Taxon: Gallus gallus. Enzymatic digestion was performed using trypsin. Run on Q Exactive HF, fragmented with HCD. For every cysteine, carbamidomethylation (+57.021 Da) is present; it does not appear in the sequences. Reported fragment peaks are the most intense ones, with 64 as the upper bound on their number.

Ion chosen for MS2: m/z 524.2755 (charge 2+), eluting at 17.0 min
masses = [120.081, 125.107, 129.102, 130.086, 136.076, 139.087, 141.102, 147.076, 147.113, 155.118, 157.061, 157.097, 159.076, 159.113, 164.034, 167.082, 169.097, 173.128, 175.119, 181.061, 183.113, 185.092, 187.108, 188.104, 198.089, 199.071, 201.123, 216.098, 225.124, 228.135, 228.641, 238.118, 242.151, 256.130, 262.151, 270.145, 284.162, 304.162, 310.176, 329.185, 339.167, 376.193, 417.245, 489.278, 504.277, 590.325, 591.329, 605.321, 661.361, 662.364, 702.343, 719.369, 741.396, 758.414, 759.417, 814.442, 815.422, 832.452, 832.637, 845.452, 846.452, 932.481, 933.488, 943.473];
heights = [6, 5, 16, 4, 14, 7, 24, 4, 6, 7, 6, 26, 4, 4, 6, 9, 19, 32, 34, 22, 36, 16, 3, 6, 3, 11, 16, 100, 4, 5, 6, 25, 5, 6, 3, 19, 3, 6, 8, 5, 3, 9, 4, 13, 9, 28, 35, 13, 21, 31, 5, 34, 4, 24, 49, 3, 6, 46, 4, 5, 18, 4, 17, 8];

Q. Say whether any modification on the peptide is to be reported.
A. No modifications to list.

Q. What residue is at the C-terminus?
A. R = arginine.

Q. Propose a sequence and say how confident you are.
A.
* SQLNTSLER (prob. 99%)

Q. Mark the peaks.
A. y1 175.119, a2 188.104, b2-H2O 198.089, b2-NH3 199.071, b2 216.098, y2 304.162, b3 329.185, y3 417.245, y4 504.277, y5 605.321, y6-NH3 702.343, y6 719.369, y7-H2O 814.442, y7-NH3 815.422, y7 832.452
Probable co-eluting peptide: LSSPATLNSR (2+), giving b2 201.123, y2 262.151, y3 376.193, y4 489.278, y5 590.325, y6 661.361, y7 758.414, y8 845.452, y9 932.481